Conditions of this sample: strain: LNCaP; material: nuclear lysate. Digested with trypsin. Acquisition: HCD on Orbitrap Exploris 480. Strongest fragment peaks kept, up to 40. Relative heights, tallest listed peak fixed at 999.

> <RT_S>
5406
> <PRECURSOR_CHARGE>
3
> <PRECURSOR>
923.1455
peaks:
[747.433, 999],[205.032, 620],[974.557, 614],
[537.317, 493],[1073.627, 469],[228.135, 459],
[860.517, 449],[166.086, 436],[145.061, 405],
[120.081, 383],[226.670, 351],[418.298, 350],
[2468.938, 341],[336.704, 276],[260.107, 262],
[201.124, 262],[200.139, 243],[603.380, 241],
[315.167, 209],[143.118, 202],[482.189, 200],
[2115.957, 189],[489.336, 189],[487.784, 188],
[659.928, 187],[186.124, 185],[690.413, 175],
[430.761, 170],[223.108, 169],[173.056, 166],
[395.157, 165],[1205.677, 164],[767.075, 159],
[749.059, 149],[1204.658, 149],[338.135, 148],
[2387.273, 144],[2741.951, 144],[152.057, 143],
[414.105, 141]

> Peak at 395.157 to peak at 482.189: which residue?
Between the peaks lies a gap of 87.032, matching serine (S), for which the residue mass is 87.032.

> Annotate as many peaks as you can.
b5+ 747.433
b7+ 974.557
b8+ 1073.627
internal IN 228.135
b6+ 860.517
y1+ 166.086
internal SG 145.061
immonium F 120.081
b1+ 418.298
internal MQ 260.107
internal SI 201.124
internal IN-CO 200.139
b3+ 603.380
internal SIN 315.167
y5+ 482.189
b2+ 489.336
b4+ 690.413
y2+ 223.108
internal GN(deam) 173.056
y4+ 395.157
b9+ 1204.658
y3+ 338.135

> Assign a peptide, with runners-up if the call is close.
{"(tmtpro)-LANSGINVMQVADLQSINISGN(deam)GF": 0.98}

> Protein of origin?
Transcription factor Sp1 (SP1, P08047), residues 762 to 785.

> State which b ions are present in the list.
b1, b2, b3, b4, b5, b6, b7, b8 and b9.